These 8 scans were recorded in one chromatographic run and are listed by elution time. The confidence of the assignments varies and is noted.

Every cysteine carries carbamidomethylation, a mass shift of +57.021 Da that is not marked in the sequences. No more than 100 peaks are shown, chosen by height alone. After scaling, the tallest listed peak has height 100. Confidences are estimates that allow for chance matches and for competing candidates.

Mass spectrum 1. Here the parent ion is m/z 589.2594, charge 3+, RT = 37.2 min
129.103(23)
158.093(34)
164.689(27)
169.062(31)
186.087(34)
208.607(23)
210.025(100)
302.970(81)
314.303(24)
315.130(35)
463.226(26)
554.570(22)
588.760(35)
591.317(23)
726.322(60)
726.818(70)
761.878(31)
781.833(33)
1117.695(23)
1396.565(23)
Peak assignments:
m/z 463.226: y4
m/z 591.317: y5
m/z 726.322: y12^2+
m/z 186.087: b2
m/z 315.130: b3
m/z 781.833: y13-H2O^2+
m/z 169.062: b2-NH3
m/z 158.093: a2
m/z 726.818: y12^2+ M+1
Proposed peptides:
1) NAEPDEQDFEKSNSR | 0.90

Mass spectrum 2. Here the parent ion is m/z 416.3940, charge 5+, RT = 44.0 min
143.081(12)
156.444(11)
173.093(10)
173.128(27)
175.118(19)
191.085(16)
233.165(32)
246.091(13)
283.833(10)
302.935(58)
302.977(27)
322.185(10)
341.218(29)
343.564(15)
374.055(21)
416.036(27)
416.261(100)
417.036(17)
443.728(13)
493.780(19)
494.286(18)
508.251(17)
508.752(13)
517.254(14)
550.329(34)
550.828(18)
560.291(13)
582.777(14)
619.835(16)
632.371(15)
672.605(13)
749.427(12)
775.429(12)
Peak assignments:
m/z 175.118: y1
m/z 322.185: y2
m/z 560.291: y4
m/z 775.429: y6
m/z 517.254: y8^2+
m/z 582.777: y9^2+
m/z 173.093: b2
m/z 443.728: y7-H2O^2+
m/z 508.251: y8-H2O^2+
m/z 508.752: y8-H2O^2+ M+1
Proposed peptides:
1) TAEHFQEAMEESKTHFR | 0.90

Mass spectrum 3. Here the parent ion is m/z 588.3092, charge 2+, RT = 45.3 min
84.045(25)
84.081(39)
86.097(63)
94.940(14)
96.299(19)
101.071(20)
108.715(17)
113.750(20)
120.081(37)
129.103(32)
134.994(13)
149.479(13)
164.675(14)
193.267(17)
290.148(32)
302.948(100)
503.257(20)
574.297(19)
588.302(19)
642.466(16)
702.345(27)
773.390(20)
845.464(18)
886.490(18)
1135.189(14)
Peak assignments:
m/z 503.257: y5
m/z 574.297: y6
m/z 702.345: y7
m/z 773.390: y8
m/z 886.490: y9
m/z 290.148: b3
m/z 84.045: immonium Q-NH3
m/z 86.097: immonium L/I
m/z 101.071: immonium Q
m/z 120.081: immonium F
Proposed peptides:
1) AAFLAQAPSGSR | 0.90

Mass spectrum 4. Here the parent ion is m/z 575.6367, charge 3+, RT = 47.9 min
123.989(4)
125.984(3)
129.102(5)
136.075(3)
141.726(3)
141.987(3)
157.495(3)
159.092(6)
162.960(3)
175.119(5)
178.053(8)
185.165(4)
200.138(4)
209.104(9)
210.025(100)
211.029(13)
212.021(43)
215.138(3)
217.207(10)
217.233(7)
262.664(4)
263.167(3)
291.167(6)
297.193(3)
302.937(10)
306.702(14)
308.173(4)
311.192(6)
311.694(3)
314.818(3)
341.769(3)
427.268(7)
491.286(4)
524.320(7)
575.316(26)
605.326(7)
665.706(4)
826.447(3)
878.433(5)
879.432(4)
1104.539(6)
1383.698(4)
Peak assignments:
m/z 291.167: y3
m/z 491.286: y5
m/z 605.326: y6
m/z 878.433: y8
m/z 1104.539: y10
m/z 427.268: b4
m/z 524.320: b5
m/z 262.664: b5^2+
m/z 311.192: b6^2+
m/z 129.102: y1-H2O
m/z 200.138: a2
m/z 159.092: immonium W
m/z 311.694: b6^2+ M+1
m/z 879.432: y8 M+1
Proposed peptides:
1) NLKAPPPESWNTVSGK | 0.90

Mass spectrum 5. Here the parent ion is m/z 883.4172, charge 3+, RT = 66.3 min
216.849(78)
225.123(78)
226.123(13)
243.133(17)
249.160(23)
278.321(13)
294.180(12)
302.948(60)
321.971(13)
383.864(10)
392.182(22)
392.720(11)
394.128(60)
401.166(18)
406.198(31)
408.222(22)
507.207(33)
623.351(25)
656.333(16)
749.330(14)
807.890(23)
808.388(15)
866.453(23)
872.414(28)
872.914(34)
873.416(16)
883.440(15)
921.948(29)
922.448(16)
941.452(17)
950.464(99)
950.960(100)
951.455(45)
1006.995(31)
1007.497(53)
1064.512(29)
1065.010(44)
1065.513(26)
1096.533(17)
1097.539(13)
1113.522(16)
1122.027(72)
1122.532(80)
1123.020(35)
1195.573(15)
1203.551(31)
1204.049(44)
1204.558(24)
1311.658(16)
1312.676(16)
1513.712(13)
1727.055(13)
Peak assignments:
m/z 294.180: y2
m/z 408.222: y3
m/z 623.351: y5
m/z 866.453: y7
m/z 1096.533: y9
m/z 1311.658: y11
m/z 656.333: y11^2+
m/z 1513.712: y13
m/z 807.890: y14^2+
m/z 872.414: y15^2+
m/z 921.948: y16^2+
m/z 950.464: y17^2+
m/z 1006.995: y18^2+
m/z 1064.512: y19^2+
m/z 1122.027: y20^2+
m/z 1203.551: y21^2+
m/z 243.133: b2
m/z 406.198: b3
m/z 749.330: b6
m/z 941.452: y17-H2O^2+
m/z 1113.522: y20-NH3^2+
m/z 225.123: b2-H2O
m/z 392.182: internal-LYD
m/z 401.166: internal-DDLG
m/z 507.207: internal-LYDD
m/z 808.388: y14^2+ M+1
m/z 872.914: y15^2+ M+1
m/z 873.416: y15^2+ M+2
m/z 922.448: y16^2+ M+1
m/z 950.960: y17^2+ M+1
m/z 951.455: y17^2+ M+2
m/z 1007.497: y18^2+ M+1
m/z 1065.010: y19^2+ M+1
m/z 1065.513: y19^2+ M+2
m/z 1097.539: y9 M+1
m/z 1122.532: y20^2+ M+1
m/z 1204.049: y21^2+ M+1
m/z 1204.558: y21^2+ M+2
Proposed peptides:
1) (+42.01)-SLYDDLGVETSDSKTEGWSKNFK | 0.99

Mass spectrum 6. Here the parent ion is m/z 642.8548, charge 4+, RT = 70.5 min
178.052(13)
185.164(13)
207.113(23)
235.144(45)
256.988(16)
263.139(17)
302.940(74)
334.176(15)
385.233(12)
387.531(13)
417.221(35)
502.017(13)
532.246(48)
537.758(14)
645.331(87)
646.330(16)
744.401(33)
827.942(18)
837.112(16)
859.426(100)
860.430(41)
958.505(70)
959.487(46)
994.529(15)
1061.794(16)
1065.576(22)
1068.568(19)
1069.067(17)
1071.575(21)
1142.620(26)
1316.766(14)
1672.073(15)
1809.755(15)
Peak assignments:
m/z 417.221: y3
m/z 532.246: y4
m/z 645.331: y5
m/z 744.401: y6
m/z 859.426: y7
m/z 1071.575: y9
m/z 1142.620: y10
m/z 334.176: b3
m/z 235.144: internal-YV-CO
m/z 263.139: internal-YV
m/z 646.330: y5 M+1
m/z 860.430: y7 M+1
Proposed peptides:
1) VAYVSFGPHAGKLVAIVDVIDQNR | 0.90

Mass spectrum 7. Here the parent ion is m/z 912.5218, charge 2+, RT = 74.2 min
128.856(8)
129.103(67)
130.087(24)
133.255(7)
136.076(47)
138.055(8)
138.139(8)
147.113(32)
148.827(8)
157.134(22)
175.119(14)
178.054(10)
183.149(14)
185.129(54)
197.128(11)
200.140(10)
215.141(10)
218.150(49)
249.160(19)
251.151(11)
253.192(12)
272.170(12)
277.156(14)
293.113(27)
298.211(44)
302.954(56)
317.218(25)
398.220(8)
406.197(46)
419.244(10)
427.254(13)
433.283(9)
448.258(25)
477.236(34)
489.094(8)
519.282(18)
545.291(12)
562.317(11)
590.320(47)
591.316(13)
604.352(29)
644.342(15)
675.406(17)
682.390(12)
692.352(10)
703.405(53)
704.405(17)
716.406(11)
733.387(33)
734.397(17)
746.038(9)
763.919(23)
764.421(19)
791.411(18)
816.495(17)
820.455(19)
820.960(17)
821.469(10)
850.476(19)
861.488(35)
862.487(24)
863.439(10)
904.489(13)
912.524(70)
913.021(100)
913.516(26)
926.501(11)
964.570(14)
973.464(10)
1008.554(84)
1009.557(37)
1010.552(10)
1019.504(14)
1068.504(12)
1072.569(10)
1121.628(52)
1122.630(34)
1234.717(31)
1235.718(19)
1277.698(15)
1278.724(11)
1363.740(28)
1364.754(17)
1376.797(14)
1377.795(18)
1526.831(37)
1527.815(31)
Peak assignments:
m/z 147.113: y1
m/z 218.150: y2
m/z 317.218: y3
m/z 448.258: y4
m/z 604.352: y6
m/z 733.387: y7
m/z 861.488: y8
m/z 1008.554: y9
m/z 1121.628: y10
m/z 1234.717: y11
m/z 1363.740: y12
m/z 682.390: y12^2+
m/z 1526.831: y13
m/z 763.919: y13^2+
m/z 820.455: y14^2+
m/z 185.129: b2
m/z 298.211: b3
m/z 590.320: b5
m/z 703.405: b6
m/z 816.495: b7
m/z 1277.698: b11
m/z 1376.797: b12
m/z 129.103: y1-H2O
m/z 130.087: y1-NH3
m/z 200.140: y2-H2O
m/z 157.134: a2
m/z 675.406: a6
m/z 912.524: prec^2+
m/z 249.160: internal-IY-CO
m/z 277.156: internal-IY
m/z 293.113: internal-YE
m/z 406.197: internal-IYE
m/z 477.236: internal-AIYE
m/z 519.282: internal-IYEL
m/z 136.076: immonium Y
m/z 704.405: b6 M+1
m/z 734.397: y7 M+1
m/z 764.421: y13^2+ M+1
m/z 820.960: y14^2+ M+1
m/z 821.469: y14^2+ M+2
m/z 862.487: y8 M+1
m/z 913.021: prec^2+ M+1
m/z 913.516: prec^2+ M+2
m/z 1009.557: y9 M+1
m/z 1010.552: y9 M+2
m/z 1122.630: y10 M+1
m/z 1235.718: y11 M+1
m/z 1364.754: y12 M+1
m/z 1377.795: b12 M+1
Proposed peptides:
1) IAIYELLFKEGVMVAK | 0.99

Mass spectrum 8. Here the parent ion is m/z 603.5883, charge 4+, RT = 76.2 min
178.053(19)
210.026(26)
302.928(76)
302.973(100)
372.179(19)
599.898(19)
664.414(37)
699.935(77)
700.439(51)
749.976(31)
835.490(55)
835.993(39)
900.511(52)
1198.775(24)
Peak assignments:
m/z 1198.775: y10
m/z 599.898: y10^2+
m/z 664.414: y11^2+
m/z 699.935: y12^2+
m/z 835.490: y15^2+
m/z 372.179: internal-LEE
m/z 700.439: y12^2+ M+1
m/z 835.993: y15^2+ M+1
Proposed peptides:
1) AALEEVEGDVAELELKLDKLVK | 0.60

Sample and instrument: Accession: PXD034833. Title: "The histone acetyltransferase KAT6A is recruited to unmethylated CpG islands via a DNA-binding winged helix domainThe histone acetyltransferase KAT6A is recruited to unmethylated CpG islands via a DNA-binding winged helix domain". The sample analysed here came from Homo sapiens. Sample conditions: strain: HEK293; material: cells; extract: FLAG immunoprecipitation. Digest: trypsin. Spectra were recorded on Q Exactive HF using HCD fragmentation.